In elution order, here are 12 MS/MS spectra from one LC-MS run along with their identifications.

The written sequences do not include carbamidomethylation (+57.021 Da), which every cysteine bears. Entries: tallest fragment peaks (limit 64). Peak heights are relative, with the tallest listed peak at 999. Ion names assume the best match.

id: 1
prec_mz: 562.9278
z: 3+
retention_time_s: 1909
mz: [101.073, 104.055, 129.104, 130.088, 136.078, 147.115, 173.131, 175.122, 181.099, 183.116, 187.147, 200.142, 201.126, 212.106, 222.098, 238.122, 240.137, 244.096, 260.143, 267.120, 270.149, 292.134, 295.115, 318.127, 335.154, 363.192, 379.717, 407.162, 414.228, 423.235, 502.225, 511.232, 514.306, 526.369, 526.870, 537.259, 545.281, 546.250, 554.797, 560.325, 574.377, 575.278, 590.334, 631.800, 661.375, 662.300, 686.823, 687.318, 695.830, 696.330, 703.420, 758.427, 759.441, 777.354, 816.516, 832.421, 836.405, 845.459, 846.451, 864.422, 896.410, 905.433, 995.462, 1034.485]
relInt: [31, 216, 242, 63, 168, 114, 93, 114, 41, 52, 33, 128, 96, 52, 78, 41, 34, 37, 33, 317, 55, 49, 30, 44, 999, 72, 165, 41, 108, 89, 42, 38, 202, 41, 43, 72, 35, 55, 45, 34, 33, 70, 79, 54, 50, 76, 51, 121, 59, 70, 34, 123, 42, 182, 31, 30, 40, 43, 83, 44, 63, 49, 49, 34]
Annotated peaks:
ion	m/z
y1 +K	147.115
y3 +SE	363.192
y5 +PD	575.278
y8 +KDS	905.433
y9 +E	1034.485
y11²⁺ +DL	631.800
y12²⁺ +Q	695.830
y13²⁺ +Y	777.354
b2 +MY	295.115
y1-H2O	129.104
y1-NH3	130.088
y12-H2O²⁺	686.823
y12-NH3²⁺	687.318
a2	267.120
internal YQD	407.162
imm(Q)	101.073
imm(M)	104.055
imm(Y)	136.078
y12²⁺+i	696.330
Proposed sequence: MYQDLEKDSPDSEK selected as M+2
Probability: 0.99
PTMs: none | Organism: Carnobacterium divergens

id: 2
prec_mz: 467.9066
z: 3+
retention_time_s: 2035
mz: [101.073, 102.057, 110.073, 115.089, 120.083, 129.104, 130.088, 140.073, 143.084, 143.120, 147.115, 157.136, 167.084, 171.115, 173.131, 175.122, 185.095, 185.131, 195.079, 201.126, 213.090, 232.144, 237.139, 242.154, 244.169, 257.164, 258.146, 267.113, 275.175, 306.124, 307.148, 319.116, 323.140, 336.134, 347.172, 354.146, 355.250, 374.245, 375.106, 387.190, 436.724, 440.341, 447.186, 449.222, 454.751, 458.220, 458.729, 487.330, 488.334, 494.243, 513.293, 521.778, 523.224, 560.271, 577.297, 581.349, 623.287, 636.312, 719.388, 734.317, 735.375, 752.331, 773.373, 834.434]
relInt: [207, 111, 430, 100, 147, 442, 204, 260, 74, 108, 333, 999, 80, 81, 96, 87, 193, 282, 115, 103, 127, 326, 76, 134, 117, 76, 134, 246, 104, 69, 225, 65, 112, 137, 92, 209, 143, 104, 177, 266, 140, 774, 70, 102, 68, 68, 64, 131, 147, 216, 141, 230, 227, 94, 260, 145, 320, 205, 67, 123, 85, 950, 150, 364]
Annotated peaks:
ion	m/z
y1 +K	147.115
y2 +C	307.148
y4 +SE	523.224
y5 +I	636.312
y6 +H	773.373
y6²⁺	387.190
y7²⁺ +V	436.724
y9²⁺ +GL	521.778
y1-H2O	129.104
y1-NH3	130.088
y10-NH3²⁺	577.297
b2-H2O	213.090
a1	102.057
imm(Q)	101.073
imm(H)	110.073
Proposed sequence: ETQGLVHISECK selected as M+1
Probability: 0.99
PTMs: only the fixed ones

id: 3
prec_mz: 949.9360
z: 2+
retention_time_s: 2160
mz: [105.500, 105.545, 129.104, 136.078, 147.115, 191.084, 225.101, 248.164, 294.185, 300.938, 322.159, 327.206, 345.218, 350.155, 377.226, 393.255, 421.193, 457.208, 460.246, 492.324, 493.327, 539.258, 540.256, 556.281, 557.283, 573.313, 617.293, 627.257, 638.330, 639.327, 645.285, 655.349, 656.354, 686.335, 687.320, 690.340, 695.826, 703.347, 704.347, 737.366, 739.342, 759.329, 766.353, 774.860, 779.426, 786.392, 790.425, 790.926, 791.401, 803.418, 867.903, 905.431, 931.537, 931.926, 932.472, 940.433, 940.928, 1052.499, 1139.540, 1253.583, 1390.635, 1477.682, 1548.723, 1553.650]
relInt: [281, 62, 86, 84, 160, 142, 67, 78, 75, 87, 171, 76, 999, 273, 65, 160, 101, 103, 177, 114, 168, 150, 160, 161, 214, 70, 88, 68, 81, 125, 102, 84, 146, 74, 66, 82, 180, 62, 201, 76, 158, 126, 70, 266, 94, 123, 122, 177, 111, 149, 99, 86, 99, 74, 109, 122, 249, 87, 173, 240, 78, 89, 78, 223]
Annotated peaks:
ion	m/z
y1 +K	147.115
y2 +T	248.164
y3 +P	345.218
y4 +D	460.246
y6 +TE	690.340
y8 +NT	905.431
y9 +F	1052.499
y10 +S	1139.540
y11 +N	1253.583
y12 +H	1390.635
y12²⁺	695.826
y13 +S	1477.682
y13²⁺	739.342
y14 +A	1548.723
y14²⁺	774.860
y15²⁺ +W	867.903
b2 +YW	350.155
b3 +A	421.193
b5 +SH	645.285
b6 +N	759.329
b13	1553.650
y1-H2O	129.104
y3-H2O	327.206
y14-NH3²⁺	766.353
a2	322.159
a5	617.293
p-H2O²⁺	940.433
p-NH3²⁺	940.928
internal SH	225.101
imm(Y)	136.078
Proposed sequence: YWASHNSFNTTEDPTK selected as M+1
Probability: 0.99
PTMs: none | Organism: Carnobacterium divergens

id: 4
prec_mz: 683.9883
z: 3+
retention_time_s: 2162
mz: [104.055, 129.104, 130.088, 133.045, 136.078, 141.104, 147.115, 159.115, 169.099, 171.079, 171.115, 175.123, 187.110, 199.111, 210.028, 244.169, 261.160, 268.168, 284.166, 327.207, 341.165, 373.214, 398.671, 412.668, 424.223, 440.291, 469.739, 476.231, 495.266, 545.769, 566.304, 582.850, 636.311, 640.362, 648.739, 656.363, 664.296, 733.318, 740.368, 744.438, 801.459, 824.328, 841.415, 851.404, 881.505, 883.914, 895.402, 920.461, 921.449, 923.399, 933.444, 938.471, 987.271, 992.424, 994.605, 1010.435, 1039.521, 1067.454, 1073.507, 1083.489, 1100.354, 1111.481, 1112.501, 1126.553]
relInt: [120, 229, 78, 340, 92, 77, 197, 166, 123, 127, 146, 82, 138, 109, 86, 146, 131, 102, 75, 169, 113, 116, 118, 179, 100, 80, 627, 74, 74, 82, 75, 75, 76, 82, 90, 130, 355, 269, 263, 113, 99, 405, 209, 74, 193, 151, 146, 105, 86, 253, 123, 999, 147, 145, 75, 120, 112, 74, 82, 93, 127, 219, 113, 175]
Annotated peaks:
ion	m/z
y1 +K	147.115
y2 +N	261.160
y3 +Y	424.223
y4 +A	495.266
y7 +GST	740.368
y8 +T	841.415
y9 +P	938.471
y9²⁺	469.739
y10 +T	1039.521
y11 +S	1126.553
b4	476.231
b6 +GM	664.296
b7 +C	824.328
b7²⁺	412.668
b8 +V	923.399
b9 +S	1010.435
b10 +T	1111.481
y1-H2O	129.104
y1-NH3	130.088
y9-H2O	920.461
y9-NH3	921.449
b9-H2O	992.424
a8	895.402
a10	1083.489
internal VS-CO	159.115
internal VS-H2O	169.099
internal TP-CO	171.115
internal VS	187.110
internal TP	199.111
imm(M)	104.055
imm(C(cam))	133.045
imm(Y)	136.078
Proposed sequence: FRGDGMCVSTPTGSTAYNK selected as M+1
Probability: 0.99
PTMs: only the fixed ones | Organism: Carnobacterium divergens

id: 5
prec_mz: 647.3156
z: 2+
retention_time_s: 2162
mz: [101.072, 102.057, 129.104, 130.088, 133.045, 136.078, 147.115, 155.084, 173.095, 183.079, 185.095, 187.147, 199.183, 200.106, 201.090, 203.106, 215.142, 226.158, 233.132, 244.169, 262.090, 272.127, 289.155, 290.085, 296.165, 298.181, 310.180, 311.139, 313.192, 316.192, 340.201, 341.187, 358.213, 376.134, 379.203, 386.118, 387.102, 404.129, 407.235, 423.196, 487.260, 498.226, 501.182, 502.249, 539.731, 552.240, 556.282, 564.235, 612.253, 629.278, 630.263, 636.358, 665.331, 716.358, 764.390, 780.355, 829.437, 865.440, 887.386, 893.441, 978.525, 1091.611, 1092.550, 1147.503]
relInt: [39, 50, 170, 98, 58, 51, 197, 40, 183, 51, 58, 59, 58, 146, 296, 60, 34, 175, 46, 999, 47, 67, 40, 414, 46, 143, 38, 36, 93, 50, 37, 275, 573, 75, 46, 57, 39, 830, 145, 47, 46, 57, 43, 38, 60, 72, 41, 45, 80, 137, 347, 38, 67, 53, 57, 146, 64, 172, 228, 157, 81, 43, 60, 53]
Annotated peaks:
ion	m/z
y1 +K	147.115
y3 +M[Oxidation]E	423.196
y4 +E	552.240
y5 +I	665.331
y6 +D	780.355
y7 +L	893.441
b2 +AE	201.090
b3 +A	272.127
y1-H2O	129.104
y1-NH3	130.088
y6-CH4SO	716.358
y7-CH4SO	829.437
y8-H2O²⁺	502.249
b2-H2O	183.079
a2	173.095
imm(Q)	101.072
imm(E)	102.057
Proposed sequence: AEAQLDIEM[Oxidation]EK selected as M+1
Probability: 0.99
PTMs: oxidation on M9 | Organism: Carnobacterium divergens

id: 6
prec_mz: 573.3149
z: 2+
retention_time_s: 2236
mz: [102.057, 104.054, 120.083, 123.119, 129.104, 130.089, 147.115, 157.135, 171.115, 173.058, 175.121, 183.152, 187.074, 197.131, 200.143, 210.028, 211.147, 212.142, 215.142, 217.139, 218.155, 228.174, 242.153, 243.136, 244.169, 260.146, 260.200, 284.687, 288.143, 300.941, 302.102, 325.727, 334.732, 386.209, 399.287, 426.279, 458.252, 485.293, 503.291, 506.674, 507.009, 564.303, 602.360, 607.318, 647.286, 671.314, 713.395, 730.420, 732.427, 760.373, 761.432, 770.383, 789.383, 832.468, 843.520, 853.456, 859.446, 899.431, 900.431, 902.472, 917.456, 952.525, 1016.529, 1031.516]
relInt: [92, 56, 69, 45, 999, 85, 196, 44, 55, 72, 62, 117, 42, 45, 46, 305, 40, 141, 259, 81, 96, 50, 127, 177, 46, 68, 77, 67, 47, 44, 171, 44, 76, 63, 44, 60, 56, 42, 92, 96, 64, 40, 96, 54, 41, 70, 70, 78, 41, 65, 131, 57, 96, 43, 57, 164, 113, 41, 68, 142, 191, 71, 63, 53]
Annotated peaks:
ion	m/z
y1 +K	147.115
y5	671.314
y6 +V	770.383
y7 +F	917.456
y8 +V	1016.529
b2 +KV	228.174
y1-H2O	129.104
y1-NH3	130.089
y5-CH4SO	607.318
y7-CH4SO	853.456
y7-NH3	900.431
y8-CH4SO	952.525
b2-NH3	211.147
p-NH3²⁺	564.303
imm(E)	102.057
imm(M)	104.054
imm(F)	120.083
Proposed sequence: KVFVTM[Oxidation]FEK selected as M+1
Probability: 0.99
PTMs: oxidation on M6 | Organism: Carnobacterium divergens

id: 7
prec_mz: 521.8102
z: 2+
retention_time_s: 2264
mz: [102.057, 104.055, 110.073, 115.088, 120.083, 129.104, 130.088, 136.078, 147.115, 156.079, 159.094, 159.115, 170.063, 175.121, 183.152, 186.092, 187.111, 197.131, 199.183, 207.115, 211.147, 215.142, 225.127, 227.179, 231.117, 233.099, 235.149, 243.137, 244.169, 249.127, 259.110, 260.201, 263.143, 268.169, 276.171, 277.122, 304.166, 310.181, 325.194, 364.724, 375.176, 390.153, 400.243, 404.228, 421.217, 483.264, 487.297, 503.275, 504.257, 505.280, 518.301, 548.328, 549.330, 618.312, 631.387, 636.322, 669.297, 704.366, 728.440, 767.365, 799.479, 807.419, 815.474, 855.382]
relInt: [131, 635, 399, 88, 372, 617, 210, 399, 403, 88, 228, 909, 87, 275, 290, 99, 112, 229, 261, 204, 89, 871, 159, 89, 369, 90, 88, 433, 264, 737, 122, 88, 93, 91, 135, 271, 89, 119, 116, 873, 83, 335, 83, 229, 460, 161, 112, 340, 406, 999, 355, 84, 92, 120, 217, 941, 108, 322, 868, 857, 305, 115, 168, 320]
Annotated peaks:
ion	m/z
y1 +K	147.115
y5	518.301
y6 +I	631.387
y7 +P	728.440
y7²⁺	364.724
y8 +A	799.479
y8²⁺	400.243
b2 +EL	243.137
y1-H2O	129.104
y1-NH3	130.088
b2-H2O	225.127
a1	102.057
a2	215.142
internal PIN	325.194
internal PINSA	483.264
Proposed sequence: ELAPINSAVK selected as M+1
Probability: 0.99
PTMs: none

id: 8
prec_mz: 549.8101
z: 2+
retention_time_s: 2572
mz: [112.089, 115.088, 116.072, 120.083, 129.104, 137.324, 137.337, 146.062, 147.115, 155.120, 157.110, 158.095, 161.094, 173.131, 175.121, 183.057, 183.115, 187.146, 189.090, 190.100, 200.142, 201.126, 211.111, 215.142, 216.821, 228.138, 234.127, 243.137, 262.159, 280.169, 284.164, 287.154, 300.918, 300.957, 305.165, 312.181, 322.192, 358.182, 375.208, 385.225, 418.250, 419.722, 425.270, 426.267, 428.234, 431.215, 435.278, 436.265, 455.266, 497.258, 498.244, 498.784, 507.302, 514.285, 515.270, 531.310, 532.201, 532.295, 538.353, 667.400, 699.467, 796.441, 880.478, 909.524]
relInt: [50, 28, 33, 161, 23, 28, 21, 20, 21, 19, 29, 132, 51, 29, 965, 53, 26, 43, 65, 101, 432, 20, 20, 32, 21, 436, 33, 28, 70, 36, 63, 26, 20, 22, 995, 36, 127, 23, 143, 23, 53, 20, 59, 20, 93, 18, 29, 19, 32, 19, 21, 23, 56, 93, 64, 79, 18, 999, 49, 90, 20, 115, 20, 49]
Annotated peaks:
ion	m/z
y1 +R	175.121
y2 +H	312.181
y3 +I	425.270
y4 +I	538.353
y5 +E	667.400
y6 +E	796.441
y7 +L	909.524
y7²⁺	455.266
y8²⁺ +S	498.784
b2 +TS	189.090
b4 +LE	431.215
y1-H2O	157.110
y1-NH3	158.095
b3-H2O	284.164
a2	161.094
imm(R-NH3)	112.089
Proposed sequence: TSLEEIIHR selected as M+1
Probability: 0.99
PTMs: none | Organism: Carnobacterium divergens

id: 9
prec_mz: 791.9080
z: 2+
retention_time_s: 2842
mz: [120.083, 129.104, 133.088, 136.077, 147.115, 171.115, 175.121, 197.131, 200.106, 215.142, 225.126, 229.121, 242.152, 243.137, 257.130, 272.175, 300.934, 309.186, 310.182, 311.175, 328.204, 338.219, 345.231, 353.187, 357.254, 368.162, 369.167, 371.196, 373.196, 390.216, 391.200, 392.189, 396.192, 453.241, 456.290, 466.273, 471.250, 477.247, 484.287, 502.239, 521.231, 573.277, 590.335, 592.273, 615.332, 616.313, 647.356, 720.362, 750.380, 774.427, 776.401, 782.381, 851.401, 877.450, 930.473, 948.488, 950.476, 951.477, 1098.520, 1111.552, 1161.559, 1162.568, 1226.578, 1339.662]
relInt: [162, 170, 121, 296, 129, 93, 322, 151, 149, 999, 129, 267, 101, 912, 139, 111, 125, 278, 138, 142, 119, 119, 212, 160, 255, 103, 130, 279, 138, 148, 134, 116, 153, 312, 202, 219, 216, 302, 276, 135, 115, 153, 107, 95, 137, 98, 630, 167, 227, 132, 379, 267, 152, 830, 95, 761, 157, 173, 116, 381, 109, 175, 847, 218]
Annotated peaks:
ion	m/z
y1 +R	175.121
y4 +SGA	390.216
y5 +S	477.247
y6 +L	590.335
y7 +G	647.356
y8 +E	776.401
y9 +T	877.450
y10 +A	948.488
y11 +Y	1111.552
y12 +D	1226.578
y13 +I	1339.662
b2 +EI	243.137
b4 +ID	471.250
y10-H2O	930.473
b2-H2O	225.126
b4-H2O	453.241
a2	215.142
internal GL	171.115
internal ID	229.121
internal IDY	392.189
imm(Y)	136.077
Proposed sequence: EIIDYATEGLSSGAR selected as M+1
Probability: 0.99
PTMs: none | Organism: Carnobacterium divergens

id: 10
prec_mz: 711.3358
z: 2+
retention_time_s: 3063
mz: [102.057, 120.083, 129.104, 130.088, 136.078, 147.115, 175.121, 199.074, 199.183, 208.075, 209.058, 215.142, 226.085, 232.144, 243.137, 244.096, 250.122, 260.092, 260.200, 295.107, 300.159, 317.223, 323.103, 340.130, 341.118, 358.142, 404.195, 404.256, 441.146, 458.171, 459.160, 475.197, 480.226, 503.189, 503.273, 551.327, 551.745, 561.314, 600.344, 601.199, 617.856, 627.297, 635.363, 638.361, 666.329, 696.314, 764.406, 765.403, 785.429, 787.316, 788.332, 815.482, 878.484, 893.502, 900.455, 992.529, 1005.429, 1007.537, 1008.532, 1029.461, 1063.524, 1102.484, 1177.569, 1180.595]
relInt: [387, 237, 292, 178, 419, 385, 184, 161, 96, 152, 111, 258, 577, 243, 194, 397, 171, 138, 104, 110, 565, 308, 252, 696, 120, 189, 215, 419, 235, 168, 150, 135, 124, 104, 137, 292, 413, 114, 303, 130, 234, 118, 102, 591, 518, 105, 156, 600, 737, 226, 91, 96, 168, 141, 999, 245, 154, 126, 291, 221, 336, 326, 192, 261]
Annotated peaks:
ion	m/z
y1 +K	147.115
y2 +L	260.200
y3 +G	317.223
y4 +S	404.256
y5 +F	551.327
y6 +S	638.361
y7 +F	785.429
y8 +D	900.455
y9 +Y	1063.524
y10 +N	1177.569
b2 +EN	244.096
b3 +N	358.142
y1-H2O	129.104
y1-NH3	130.088
b2-H2O	226.085
b3-H2O	340.130
b3-NH3	341.118
a1	102.057
imm(F)	120.083
imm(Y)	136.078
Proposed sequence: ENNYDFSFSGLK selected as M+1
Probability: 0.99
PTMs: none | Organism: Carnobacterium divergens

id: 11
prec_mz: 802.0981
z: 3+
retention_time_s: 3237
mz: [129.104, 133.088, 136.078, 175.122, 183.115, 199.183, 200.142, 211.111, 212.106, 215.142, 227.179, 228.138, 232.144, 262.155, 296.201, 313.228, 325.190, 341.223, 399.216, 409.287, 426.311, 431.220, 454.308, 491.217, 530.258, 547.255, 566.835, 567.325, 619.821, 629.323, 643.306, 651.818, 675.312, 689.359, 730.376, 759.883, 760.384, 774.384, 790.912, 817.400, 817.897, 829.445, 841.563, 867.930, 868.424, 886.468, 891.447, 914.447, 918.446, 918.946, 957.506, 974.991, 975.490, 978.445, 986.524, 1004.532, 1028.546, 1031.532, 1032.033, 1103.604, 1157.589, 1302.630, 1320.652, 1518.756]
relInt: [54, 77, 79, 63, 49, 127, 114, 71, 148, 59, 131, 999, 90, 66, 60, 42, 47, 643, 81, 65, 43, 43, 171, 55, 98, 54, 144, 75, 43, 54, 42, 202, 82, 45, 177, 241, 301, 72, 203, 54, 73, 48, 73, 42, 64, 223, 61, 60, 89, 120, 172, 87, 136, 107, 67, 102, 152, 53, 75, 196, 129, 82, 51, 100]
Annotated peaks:
ion	m/z
y1 +R	175.122
y2 +S	262.155
y3 +H	399.216
y4 +M	530.258
y5 +V	629.323
y6 +T	730.376
y7 +V	829.445
y8 +G	886.468
y9 +A	957.506
y10 +A	1028.546
y11 +E	1157.589
y12 +Y	1320.652
y14 +PT	1518.756
y14²⁺	759.883
y15²⁺ +D	817.400
y17²⁺ +TT	918.446
y18²⁺ +L	974.991
y19²⁺ +I	1031.532
b2 +IN	228.138
b3 +I	341.223
b4 +I	454.308
b2-NH3	211.111
a2	200.142
a3	313.228
a4	426.311
internal II-CO	199.183
internal LT	215.142
internal II	227.179
internal LTTD	431.220
internal PTYE	491.217
imm(Y)	136.078
y14²⁺+i	760.384
y15²⁺+i	817.897
y17²⁺+i	918.946
y18²⁺+i	975.490
y19²⁺+i	1032.033
Proposed sequence: INIILTTDPTYEAAGVTVMHSR selected as M+2
Probability: 0.99
PTMs: none | Organism: Carnobacterium divergens

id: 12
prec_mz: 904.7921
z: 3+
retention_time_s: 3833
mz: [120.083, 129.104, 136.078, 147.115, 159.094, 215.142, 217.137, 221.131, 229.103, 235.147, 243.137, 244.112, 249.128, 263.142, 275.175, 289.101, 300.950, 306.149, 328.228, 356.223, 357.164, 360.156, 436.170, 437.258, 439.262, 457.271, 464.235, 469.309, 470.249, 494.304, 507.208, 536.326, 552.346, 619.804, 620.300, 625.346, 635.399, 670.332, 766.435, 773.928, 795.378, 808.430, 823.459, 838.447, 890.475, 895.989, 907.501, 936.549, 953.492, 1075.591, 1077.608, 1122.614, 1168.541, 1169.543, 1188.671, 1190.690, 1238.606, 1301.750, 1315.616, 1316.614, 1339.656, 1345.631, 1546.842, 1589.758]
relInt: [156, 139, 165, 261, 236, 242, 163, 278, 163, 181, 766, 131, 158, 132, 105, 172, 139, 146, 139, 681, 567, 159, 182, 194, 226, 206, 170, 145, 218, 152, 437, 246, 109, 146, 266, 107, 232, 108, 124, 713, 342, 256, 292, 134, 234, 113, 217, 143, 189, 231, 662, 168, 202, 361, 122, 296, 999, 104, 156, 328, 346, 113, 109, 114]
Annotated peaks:
ion	m/z
y1 +K	147.115
y4 +SFL	494.304
y5 +M	625.346
y7 +NV	838.447
y8 +D	953.492
y11 +DNY	1345.631
y13 +PF	1589.758
y13²⁺	795.378
b4	437.258
b5 +V	536.326
b6 +V	635.399
b7 +M	766.435
b8 +G	823.459
b9 +I	936.549
b11 +GE	1122.614
y1-H2O	129.104
imm(F)	120.083
imm(Y)	136.078
Proposed sequence: VSHIVVMGIGEPFDNYDNVMSFLK selected as M+1
Probability: 0.99
PTMs: none | Organism: Carnobacterium divergens

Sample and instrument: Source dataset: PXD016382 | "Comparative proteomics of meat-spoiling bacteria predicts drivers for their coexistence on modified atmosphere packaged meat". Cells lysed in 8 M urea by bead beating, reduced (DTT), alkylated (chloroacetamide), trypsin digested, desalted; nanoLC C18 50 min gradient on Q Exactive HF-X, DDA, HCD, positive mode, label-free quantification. The sample: material: bacterial cells; medium: meat simulation medium; time: exponential growth phase. The enzyme used for digestion was trypsin. Fragmentation was carried out by HCD, with Q Exactive HF-X as the instrument.